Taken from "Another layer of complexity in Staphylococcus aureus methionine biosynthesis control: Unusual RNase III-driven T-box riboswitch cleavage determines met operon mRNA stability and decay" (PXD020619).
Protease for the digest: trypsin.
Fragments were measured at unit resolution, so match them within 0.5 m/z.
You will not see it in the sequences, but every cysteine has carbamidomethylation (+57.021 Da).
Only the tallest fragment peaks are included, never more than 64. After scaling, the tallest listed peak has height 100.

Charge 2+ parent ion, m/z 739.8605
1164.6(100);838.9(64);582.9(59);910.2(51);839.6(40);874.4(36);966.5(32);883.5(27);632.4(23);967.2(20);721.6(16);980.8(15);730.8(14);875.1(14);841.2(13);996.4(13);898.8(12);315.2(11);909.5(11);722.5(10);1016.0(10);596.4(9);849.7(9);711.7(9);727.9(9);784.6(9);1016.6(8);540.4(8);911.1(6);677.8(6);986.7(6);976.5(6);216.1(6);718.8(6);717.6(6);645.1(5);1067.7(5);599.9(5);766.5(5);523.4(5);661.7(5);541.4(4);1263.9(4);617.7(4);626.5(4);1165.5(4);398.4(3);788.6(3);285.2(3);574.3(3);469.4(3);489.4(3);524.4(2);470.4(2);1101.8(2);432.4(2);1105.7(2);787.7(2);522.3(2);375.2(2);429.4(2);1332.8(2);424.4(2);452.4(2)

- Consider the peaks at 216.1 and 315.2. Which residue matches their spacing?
  Difference 99.1, in line with valine (V) (residue mass 99.1).

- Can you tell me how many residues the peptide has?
  Residue count: 14.

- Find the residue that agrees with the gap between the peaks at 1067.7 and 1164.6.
  The interval measures 96.9 and matches proline (P), residue mass 97.1.

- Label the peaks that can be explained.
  [(375.2, "y3"), (432.4, "y4"), (489.4, "y5"), (883.5, "y8"), (996.4, "y9"), (1067.7, "y10"), (1164.6, "y11"), (582.9, "y11^2"), (632.4, "y12^2"), (216.1, "b2"), (315.2, "b3"), (596.4, "b6"), (1332.8, "b13"), (730.8, "prec-H2O^2"), (1165.5, "y11 isotope")]

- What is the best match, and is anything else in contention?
  TNVPAIFCSGGPMK
How sure: 99%

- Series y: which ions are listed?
  y3, y4, y5, y8, y9, y10, y11 and y12.

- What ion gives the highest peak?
  m/z 1164.6 = y11; the last 11 residues (PAIFCSGGPMK), charge 1+.

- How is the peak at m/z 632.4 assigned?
  m/z 632.4, ion y12^2, the last 12 residues (VPAIFCSGGPMK), charge 2+.

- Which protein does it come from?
  Dihydroxy-acid dehydratase (ilvD, A6QIQ0), residues 135 to 148.